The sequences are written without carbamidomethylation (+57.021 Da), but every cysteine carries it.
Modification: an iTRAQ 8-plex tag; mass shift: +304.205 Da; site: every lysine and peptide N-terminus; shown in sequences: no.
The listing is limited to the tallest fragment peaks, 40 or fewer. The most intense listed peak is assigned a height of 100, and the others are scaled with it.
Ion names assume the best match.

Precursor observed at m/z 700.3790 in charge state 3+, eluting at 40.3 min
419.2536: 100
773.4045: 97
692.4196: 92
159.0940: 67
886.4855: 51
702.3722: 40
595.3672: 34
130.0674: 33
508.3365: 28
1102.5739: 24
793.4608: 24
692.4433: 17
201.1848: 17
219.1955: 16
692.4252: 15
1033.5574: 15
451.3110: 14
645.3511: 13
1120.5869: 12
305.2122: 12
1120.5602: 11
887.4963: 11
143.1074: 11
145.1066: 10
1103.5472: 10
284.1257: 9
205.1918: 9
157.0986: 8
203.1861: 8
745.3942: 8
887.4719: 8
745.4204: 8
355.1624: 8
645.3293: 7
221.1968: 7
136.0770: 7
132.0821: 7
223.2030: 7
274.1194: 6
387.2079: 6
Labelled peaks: 451.3110 y1+, 508.3365 y2+, 595.3672 y3+, 692.4252 y4+, 793.4608 y5+, 419.2536 b1+, 645.3511 b3+, 702.3722 b4+, 773.4045 b5+, 886.4855 b6+, 1033.5574 b7+, 1120.5869 b8+, 1102.5739 b8-H2O+, 1103.5472 b8-NH3+, 274.1194 SW internal, 159.0940 immonium W, 305.2122 cleaved tag, 887.4963 b6+ iso1
Shortlist:
- NPEGALFSWTPSGK (secure, 99%)
Precursor mass error: -7.5 ppm
Share of listed intensity explained: 65%
Bond coverage: 12 of 13
Measured neutral mass: 2098.115 Da

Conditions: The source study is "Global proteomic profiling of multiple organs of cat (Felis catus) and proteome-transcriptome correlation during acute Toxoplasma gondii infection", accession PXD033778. Organism of origin: Felis catus. Conditions of this sample: time: 7 days post-infection. Proteolysis: trypsin. The peptides were measured on TripleTOF 5600.